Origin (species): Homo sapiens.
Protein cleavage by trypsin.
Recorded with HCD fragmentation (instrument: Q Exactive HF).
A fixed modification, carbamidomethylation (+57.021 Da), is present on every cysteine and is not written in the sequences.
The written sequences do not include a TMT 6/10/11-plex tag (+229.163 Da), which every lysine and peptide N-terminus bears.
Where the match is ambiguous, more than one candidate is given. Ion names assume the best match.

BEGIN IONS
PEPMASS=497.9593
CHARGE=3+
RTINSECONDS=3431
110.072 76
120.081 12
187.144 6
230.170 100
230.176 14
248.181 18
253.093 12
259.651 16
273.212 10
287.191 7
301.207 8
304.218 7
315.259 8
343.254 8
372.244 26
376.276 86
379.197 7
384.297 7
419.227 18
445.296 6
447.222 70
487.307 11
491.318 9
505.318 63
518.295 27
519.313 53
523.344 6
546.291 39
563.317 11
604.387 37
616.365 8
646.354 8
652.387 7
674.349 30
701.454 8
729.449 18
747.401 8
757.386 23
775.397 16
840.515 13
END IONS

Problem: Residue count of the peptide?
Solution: Peptide length = 9 residues.

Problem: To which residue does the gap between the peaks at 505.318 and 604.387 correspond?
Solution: The gap equals 99.069 and corresponds to valine (V), which has a residue mass of 99.068.

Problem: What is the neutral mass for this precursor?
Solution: 1490.856 Da. Working: subtract the proton mass 1.00728 from the m/z, then multiply by 3.

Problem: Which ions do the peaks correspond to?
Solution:
mz,ion
376.276,y1
505.318,y2
604.387,y3
287.191,b1
447.222,b2
546.291,b3
674.349,b4
775.397,b5
487.307,y2-H2O
757.386,b5-H2O
419.227,a2
518.295,a3
646.354,a4
747.401,a5
230.170,cleaved tag

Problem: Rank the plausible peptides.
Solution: GCVQTLVEK
Match confidence: 0.99

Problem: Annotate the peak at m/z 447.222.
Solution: It is b2 at m/z 447.222: the first 2 residues (GC), charge 1+.

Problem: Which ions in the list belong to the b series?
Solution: b1, b2, b3, b4 and b5.